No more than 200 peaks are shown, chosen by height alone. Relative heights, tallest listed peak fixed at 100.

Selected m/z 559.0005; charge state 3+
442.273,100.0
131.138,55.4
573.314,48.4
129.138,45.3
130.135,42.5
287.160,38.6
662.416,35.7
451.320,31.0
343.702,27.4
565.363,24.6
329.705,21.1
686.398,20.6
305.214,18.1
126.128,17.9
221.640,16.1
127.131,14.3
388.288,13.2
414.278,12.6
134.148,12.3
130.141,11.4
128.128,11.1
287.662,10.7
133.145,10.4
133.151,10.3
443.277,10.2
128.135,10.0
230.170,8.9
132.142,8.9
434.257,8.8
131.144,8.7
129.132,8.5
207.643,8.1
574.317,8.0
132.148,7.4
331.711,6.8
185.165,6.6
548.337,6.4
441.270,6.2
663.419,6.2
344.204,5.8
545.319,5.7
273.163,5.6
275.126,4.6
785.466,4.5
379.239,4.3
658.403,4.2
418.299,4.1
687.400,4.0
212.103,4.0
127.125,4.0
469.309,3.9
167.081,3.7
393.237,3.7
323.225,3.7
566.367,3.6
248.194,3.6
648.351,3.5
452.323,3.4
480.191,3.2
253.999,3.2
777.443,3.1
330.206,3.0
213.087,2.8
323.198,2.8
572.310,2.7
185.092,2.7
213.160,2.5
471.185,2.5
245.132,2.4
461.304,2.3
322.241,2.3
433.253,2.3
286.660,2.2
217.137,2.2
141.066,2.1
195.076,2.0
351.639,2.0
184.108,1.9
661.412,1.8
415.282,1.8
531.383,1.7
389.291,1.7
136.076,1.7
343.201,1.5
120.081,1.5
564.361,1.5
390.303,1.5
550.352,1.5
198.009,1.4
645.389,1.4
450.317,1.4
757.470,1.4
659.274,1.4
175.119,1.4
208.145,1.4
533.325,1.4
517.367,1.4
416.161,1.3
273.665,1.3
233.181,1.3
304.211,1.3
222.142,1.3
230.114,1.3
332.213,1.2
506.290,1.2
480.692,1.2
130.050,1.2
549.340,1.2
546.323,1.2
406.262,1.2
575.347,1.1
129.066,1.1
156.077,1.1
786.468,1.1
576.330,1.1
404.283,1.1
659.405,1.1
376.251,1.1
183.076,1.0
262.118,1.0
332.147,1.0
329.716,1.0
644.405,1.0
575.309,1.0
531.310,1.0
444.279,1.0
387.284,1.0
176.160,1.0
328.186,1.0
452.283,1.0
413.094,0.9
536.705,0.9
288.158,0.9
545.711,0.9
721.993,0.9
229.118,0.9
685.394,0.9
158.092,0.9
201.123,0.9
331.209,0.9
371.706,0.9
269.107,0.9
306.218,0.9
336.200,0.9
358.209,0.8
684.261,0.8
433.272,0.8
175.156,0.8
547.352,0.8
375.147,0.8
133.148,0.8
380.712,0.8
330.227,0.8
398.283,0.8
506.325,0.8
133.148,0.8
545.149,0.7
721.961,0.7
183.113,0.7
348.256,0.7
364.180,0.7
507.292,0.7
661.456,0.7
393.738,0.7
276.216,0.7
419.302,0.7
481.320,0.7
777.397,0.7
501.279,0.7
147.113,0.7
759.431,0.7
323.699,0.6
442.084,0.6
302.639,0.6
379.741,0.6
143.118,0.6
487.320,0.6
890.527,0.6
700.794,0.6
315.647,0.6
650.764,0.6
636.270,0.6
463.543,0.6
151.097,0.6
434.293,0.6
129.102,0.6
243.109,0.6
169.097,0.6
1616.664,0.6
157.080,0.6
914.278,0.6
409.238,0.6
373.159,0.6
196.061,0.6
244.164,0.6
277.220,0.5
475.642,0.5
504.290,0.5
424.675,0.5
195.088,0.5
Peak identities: 442.273 is b1, 131.138 is tag reporter, 573.314 is b2, 129.138 is tag reporter, 130.135 is tag reporter, 287.160 is b2++, 662.416 is y3, 451.320 is y1, 343.702 is b3++, 565.363 is y2, 686.398 is b3, 305.214 is whole tag, 126.128 is tag reporter, 221.640 is b1++, 127.131 is tag reporter, 414.278 is a1, 134.148 is tag reporter, 130.141 is tag reporter, 128.128 is tag reporter, 287.662 is b2++ isotope, 133.145 is tag reporter, 133.151 is tag reporter, 443.277 is b1 isotope, 128.135 is tag reporter, 132.142 is tag reporter, 131.144 is tag reporter, 129.132 is tag reporter, 574.317 is b2 isotope, 132.148 is tag reporter, 331.711 is y3++, 185.165 is LV-CO internal, 548.337 is y2-NH3, 441.270 is LVLD internal, 663.419 is y3 isotope, 344.204 is b3++ isotope, 545.319 is a2, 785.466 is b4, 658.403 is a3, 687.400 is b3 isotope, 212.103 is PN internal, 127.125 is tag reporter, 393.237 is b4++, 566.367 is y2 isotope, 452.323 is y1 isotope, 777.443 is y4, 213.087 is DP internal, 323.198 is y3-NH3++, 185.092 is DP-CO internal, 213.160 is LV internal, 245.132 is ML internal, 217.137 is ML-CO internal, 184.108 is PN-CO internal, 415.282 is a1 isotope, 645.389 is y3-NH3, 757.470 is a4, 222.142 is b1++ isotope, 332.213 is y3++ isotope, 549.340 is y2-NH3 isotope, 546.323 is a2 isotope, 786.468 is b4 isotope, 659.405 is a3 isotope, 644.405 is y3-H2O, 444.279 is b1 2nd isotope, 328.186 is VLD internal, 229.118 is LD internal, 201.123 is LD-CO internal, 306.218 is whole tag isotope, 547.352 is y2-H2O, 133.148 is tag reporter, 380.712 is y4-NH3++, 133.148 is tag reporter, 393.738 is b4++ isotope, 759.431 is y4-H2O, 323.699 is y3-NH3++ isotope, 890.527 is y5, 434.293 is y1-NH3
Match: [+304.2071]-HMLVLDPNK[+304.2071]
Reliability: 99%
Matched intensity: 78%
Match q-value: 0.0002
Protein: Serine/threonine-protein kinase SIK3 (Sik3, M0RD40)
Residues: 296-304
Protein's organism: Rattus norvegicus
Order not fixed by the main ion series: none

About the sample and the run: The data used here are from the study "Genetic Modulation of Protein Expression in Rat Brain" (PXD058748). Sample organism: Rattus norvegicus. Recorded for this sample: material: whole brain. Protein cleavage by trypsin. Instrument: Orbitrap Fusion; fragmentation: HCD.